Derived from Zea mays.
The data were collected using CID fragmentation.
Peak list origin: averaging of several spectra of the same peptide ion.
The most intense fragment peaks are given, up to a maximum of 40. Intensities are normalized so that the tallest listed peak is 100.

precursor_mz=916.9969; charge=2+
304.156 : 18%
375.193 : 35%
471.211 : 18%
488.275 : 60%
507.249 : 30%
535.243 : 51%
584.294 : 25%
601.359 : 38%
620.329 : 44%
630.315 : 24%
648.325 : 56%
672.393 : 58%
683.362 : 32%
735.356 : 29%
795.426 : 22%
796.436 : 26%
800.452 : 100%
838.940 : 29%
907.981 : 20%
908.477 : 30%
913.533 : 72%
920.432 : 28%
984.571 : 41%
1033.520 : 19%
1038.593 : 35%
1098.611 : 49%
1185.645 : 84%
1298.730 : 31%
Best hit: GVSYGALSNAIQAILAER (very strong, 99%)
Modifications: none
Chemical formula: C80H133N23O26
Calculated monoisotopic mass: 1831.9792 Da
Explained intensity: 88%
Bond coverage: 13 of 17
Fragment ions:
304.156	y2
375.193	y3
488.275	y4
507.249	a6
535.243	b6
601.359	y5
620.329	a7
630.315	b7-H2O
648.325	b7
672.393	y6
735.356	b8
795.426	y15++
800.452	y7
838.940	y16++
907.981	precursor-H2O++
908.477	precursor-NH3++
913.533	y8
920.432	b10
984.571	y9
1033.520	b11
1098.611	y10
1185.645	y11
1298.730	y12